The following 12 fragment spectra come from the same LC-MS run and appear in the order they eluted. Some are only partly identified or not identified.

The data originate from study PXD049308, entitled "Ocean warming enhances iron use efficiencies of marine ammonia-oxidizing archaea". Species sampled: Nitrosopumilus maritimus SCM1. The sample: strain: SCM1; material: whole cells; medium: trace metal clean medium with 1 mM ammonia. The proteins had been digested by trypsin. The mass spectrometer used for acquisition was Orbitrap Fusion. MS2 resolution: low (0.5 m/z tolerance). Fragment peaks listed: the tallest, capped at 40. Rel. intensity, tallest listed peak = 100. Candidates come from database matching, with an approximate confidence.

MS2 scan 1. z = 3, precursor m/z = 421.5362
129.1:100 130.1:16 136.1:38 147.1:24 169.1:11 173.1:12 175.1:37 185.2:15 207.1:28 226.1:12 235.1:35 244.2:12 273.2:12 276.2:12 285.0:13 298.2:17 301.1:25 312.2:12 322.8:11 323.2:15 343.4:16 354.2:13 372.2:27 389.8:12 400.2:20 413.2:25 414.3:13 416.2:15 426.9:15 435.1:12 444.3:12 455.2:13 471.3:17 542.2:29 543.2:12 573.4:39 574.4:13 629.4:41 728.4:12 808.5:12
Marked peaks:
  175.1 y1 +R
  312.2 y2 +H
  413.2 y3 +T
  542.2 y4 +E
  629.4 y5 +S
  728.4 y6 +V
  235.1 b2 +AY
  372.2 b3 +H
  354.2 b3-H2O
  207.1 a2 or y3^2+
  136.1 Y immonium
  543.2 y4 M+1
Possible sequences:
1. AYHYVSETHR | very high
Mods: none | Protein match: Gamma-glutamyltransferase (Nmar_1004, A9A3G8) | Organism: Nitrosopumilus maritimus

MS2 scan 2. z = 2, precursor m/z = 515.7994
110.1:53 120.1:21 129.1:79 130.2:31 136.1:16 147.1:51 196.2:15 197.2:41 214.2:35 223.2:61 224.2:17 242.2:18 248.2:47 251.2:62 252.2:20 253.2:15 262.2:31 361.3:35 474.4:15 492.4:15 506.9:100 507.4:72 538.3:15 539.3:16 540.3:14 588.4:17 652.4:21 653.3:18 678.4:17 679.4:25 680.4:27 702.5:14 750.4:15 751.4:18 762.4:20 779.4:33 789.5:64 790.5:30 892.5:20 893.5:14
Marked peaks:
  147.1 y1 +K
  248.2 y2 +T
  361.3 y3 +L
  474.4 y4 +L
  588.4 y5 +N
  702.5 y6 +N
  789.5 y7 +S
  242.2 b2 +QL
  129.1 y1-H2O
  539.3 b5-H2O
  652.4 b6-H2O
  214.2 a2
  506.9 parent-H2O^2+
  790.5 y7 M+1
Possible sequences:
1. QLSNNLLTK | very high
Mods: none | Protein match: Uncharacterized protein (Nmar_1158, A9A5P9) | Organism: Nitrosopumilus maritimus

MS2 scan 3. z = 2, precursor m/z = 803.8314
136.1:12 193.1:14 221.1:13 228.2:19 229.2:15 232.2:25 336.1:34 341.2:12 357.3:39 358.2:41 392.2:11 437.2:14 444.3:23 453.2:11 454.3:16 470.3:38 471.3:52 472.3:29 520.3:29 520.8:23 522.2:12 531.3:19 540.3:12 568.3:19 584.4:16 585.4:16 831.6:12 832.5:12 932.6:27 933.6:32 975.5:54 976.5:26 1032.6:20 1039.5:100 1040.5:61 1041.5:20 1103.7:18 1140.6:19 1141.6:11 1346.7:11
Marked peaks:
  232.2 y2 +GR
  444.3 y4 +PD
  531.3 y5 +S
  1039.5 y9
  520.3 y9^2+
  1140.6 y10 +T
  221.1 b2 +GY
  336.1 b3 +D
  568.3 b5 +MT
  193.1 a2
  540.3 a5
  136.1 Y immonium
  1040.5 y9 M+1
  1141.6 y10 M+1
Possible sequences:
1. GYDMTPTM(+15.99)YSPDGR | very high
Mods: oxidation on M8 | Protein match: Proteasome endopeptidase complex (Nmar_1314, A9A2H1) | Organism: Nitrosopumilus maritimus

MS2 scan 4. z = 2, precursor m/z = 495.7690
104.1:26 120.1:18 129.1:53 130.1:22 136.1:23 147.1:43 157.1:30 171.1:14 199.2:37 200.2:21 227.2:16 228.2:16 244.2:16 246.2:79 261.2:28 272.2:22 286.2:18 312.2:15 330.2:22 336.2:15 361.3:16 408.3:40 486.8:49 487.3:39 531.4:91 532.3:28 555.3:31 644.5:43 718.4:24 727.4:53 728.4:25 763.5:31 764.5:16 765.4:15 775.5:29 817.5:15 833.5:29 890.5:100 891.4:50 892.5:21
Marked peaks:
  147.1 y1 +K
  246.2 y2 +V
  361.3 y3 +D
  531.4 y5 +GL
  644.5 y6 +L
  775.5 y7 +M
  129.1 y1-H2O
  199.2 b2-NH3
  330.2 b3-NH3
  727.4 b7-H2O
  486.8 parent-H2O^2+
  104.1 M immonium
  532.3 y5 M+1
Possible sequences:
1. QSMLGLDVK | very high
Mods: none | Protein match: pyridoxal 5'-phosphate synthase (glutamine hydrolyzing) (Nmar_1479, A9A4S1) | Organism: Nitrosopumilus maritimus

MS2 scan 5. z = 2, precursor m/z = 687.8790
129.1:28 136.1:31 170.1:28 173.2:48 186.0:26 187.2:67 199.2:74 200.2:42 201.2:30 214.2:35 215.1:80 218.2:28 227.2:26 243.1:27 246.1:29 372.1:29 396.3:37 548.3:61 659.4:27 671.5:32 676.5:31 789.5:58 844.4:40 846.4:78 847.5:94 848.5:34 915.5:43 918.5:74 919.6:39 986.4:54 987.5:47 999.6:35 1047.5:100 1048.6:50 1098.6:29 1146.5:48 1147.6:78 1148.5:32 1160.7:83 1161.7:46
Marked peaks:
  548.3 y5
  676.5 y6 +Q
  789.5 y7 +I
  918.5 y8 +E
  1047.5 y9 +E
  1160.7 y10 +L
  215.1 b2 +LT
  129.1 y1-H2O
  659.4 y6-NH3
  1098.6 b10-NH3
  187.2 a2
  919.6 y8 M+1
  1048.6 y9 M+1
  1161.7 y10 M+1
Possible sequences:
1. LTLEEIQSNSLK | very high
Mods: none | Protein match: Non-canonical purine NTP pyrophosphatase, rdgB/HAM1 family (Nmar_1530, A9A4X2) | Organism: Nitrosopumilus maritimus

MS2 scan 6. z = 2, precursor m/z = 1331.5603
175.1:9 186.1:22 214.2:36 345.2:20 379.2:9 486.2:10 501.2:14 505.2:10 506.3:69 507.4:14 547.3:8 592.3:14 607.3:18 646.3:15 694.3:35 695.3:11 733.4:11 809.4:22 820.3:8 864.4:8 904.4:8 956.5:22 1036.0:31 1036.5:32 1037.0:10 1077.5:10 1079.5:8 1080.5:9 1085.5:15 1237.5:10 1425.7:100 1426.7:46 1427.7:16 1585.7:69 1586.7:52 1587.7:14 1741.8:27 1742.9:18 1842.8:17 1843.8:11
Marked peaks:
  175.1 y1 +R
  506.3 y4 +PYA
  607.3 y5 +T
  694.3 y6 +S
  809.4 y7 +D
  956.5 y8 +F
  1085.5 y9 +E
  1425.7 y12 +PNE
  1585.7 y13 +C(+57.02)
  1741.8 y15 +GV
  1842.8 y16 +T
  1036.0 y18^2+ +PM
  1079.5 y19^2+ +S
  214.2 b2 +NV
  345.2 b3 +M
  505.2 b4 +C(+57.02)
  592.3 b5 +S
  820.3 b7 +PM
  1077.5 b10 +TGV
  1237.5 b11 +C(+57.02)
  904.4 b8-NH3
  186.1 a2
  507.4 y4 M+1
  695.3 y6 M+1
  1426.7 y12 M+1
  1586.7 y13 M+1
  1742.9 y15 M+1
  1843.8 y16 M+1
Possible sequences:
1. NVMC(+57.02)SPMTGVC(+57.02)PNEEFDSTPYAR | very high
Mods: carbamidomethylation on C4 and carbamidomethylation on C11 | Protein match: Sulfite reductase (Ferredoxin) (Nmar_0679, A9A486) | Organism: Nitrosopumilus maritimus

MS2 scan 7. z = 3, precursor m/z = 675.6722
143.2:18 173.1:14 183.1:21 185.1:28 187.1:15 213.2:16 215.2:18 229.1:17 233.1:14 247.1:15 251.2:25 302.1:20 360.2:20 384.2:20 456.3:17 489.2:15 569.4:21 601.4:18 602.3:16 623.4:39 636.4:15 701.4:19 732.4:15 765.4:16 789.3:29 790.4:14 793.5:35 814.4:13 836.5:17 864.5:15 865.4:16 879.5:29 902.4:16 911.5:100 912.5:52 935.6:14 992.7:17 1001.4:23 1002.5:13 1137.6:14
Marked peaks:
  701.4 y5
  814.4 y6 +I
  911.5 y7 +P
  456.3 y7^2+
  213.2 b2 +VL
  1001.4 b9
  185.1 a2
  912.5 y7 M+1
  1002.5 b9 M+1
Possible sequences:
1. VLPNGDYQNIPIDYFEK | high
Mods: none | Protein match: DNA-directed RNA polymerase subunit Rpo6 (rpo6, A9A2B7) | Organism: Nitrosopumilus maritimus

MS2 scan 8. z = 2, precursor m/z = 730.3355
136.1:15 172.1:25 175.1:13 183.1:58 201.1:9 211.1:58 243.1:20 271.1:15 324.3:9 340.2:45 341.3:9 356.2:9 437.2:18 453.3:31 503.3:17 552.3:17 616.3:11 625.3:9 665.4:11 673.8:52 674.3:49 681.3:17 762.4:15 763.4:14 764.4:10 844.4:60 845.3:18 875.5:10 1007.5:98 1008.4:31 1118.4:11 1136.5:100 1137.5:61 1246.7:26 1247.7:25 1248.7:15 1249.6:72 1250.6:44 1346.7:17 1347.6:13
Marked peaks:
  175.1 y1 +R
  437.2 y3 +MM
  552.3 y4 +D
  681.3 y5 +E
  844.4 y6 +Y
  1007.5 y7 +Y
  1136.5 y8 +E
  1249.6 y9 +L
  625.3 y9^2+
  1346.7 y10 +P
  673.8 y10^2+
  211.1 b2 +LP
  324.3 b3 +L
  453.3 b4 +E
  616.3 b5 +Y
  1118.4 y8-H2O
  183.1 a2
  136.1 Y immonium
  845.3 y6 M+1
  1008.4 y7 M+1
  1137.5 y8 M+1
  1250.6 y9 M+1
  1347.6 y10 M+1
Possible sequences:
1. LPLEYYEDMMR | very high
Mods: none | Protein match: Radical SAM domain protein (Nmar_0742, A9A4E9) | Organism: Nitrosopumilus maritimus

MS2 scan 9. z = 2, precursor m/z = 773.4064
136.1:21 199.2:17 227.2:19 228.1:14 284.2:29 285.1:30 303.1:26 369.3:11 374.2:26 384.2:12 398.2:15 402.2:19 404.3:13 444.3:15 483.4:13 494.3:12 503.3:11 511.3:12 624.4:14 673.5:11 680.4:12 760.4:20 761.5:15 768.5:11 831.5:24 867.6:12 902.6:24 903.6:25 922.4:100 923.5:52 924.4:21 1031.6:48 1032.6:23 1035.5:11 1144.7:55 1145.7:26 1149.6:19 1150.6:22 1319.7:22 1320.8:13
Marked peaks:
  922.4 y8
  1035.5 y9 +I
  1149.6 y10 +N
  1319.7 y12 +GL
  227.2 b2 +IL
  284.2 b3 +G
  511.3 b5 +LN
  624.4 b6 +I
  404.3 y7-H2O^2+
  494.3 b5-NH3
  199.2 a2
  369.3 a4
  483.4 a5
  923.5 y8 M+1
  1320.8 y12 M+1
Possible sequences:
1. ILGLNIPEMTEGMK | high
Mods: none | Protein match: Cysteine--tRNA ligase (cysS, A9A2F2) | Organism: Nitrosopumilus maritimus

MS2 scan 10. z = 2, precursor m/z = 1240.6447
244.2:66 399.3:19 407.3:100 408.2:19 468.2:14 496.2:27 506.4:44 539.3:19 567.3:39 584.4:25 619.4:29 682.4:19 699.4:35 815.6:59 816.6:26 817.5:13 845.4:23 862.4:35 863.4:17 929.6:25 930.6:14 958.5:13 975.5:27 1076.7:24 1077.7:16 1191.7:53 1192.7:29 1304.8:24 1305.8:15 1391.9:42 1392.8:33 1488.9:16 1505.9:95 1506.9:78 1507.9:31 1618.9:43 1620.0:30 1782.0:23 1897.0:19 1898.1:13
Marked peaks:
  244.2 y2 +PK
  407.3 y3 +Y
  506.4 y4 +V
  619.4 y5 +I
  815.6 y7 +PV
  929.6 y8 +N
  1076.7 y9 +F
  1191.7 y10 +D
  1304.8 y11 +I
  1391.9 y12 +S
  1505.9 y13 +N
  1618.9 y14 +I
  1782.0 y15 +Y
  1897.0 y16 +D
  399.3 b4
  584.4 b6 +NA
  699.4 b7 +D
  862.4 b8 +Y
  975.5 b9 +I
  1488.9 y13-NH3
  496.2 b5-NH3
  567.3 b6-NH3
  682.4 b7-NH3
  845.4 b8-NH3
  958.5 b9-NH3
  408.2 y3 M+1
  816.6 y7 M+1
  863.4 b8 M+1
  930.6 y8 M+1
  1077.7 y9 M+1
  1192.7 y10 M+1
  1305.8 y11 M+1
  1392.8 y12 M+1
  1506.9 y13 M+1
  1620.0 y14 M+1
  1898.1 y16 M+1
Possible sequences:
1. LGVENADYINSIDFNPVIVYPK | very high
Mods: none | Protein match: 3-hydroxypropionate--CoA ligase [ADP-forming] (Nmar_1309, A9A2G6) | Organism: Nitrosopumilus maritimus

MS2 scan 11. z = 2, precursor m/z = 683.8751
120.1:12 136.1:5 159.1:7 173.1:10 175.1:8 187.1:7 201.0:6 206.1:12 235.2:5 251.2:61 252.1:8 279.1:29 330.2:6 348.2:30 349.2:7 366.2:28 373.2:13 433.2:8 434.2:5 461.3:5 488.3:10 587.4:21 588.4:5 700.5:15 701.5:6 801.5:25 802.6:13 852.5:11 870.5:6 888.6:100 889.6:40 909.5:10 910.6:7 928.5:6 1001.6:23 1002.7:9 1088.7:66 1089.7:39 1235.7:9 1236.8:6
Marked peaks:
  175.1 y1 +R
  373.2 y3 +VV
  488.3 y4 +D
  587.4 y5 +V
  700.5 y6 +L
  801.5 y7 +T
  888.6 y8 +S
  1001.6 y9 +I
  1088.7 y10 +S
  1235.7 y11 +F
  279.1 b2 +MF
  366.2 b3 +S
  870.5 y8-H2O
  348.2 b3-H2O
  461.3 b4-H2O
  251.2 a2
  120.1 F immonium
  588.4 y5 M+1
  701.5 y6 M+1
  802.6 y7 M+1
  889.6 y8 M+1
  1002.7 y9 M+1
  1089.7 y10 M+1
  1236.8 y11 M+1
Possible sequences:
1. MFSISTLVDVVR | very high
Mods: none | Protein match: DNA-directed RNA polymerase subunit Rpo7 (rpo7, A9A1F2) | Organism: Nitrosopumilus maritimus

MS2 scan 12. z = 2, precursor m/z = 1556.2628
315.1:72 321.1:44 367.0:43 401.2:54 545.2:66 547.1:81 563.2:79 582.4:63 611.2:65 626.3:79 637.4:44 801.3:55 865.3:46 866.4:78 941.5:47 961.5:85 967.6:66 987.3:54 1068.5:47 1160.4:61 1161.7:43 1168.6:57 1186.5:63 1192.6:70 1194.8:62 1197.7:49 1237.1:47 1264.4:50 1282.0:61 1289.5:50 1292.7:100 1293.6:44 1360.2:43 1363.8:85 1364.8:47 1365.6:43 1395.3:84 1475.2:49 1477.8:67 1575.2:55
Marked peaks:
  961.5 y9
  1292.7 y12 +TTE
  1363.8 y13 +A
  315.1 b3 +ISN
  1293.6 y12 M+1
  1364.8 y13 M+1
Possible sequences:
1. ISNLVSEGDYDLETVLATTEGEGETVELK | low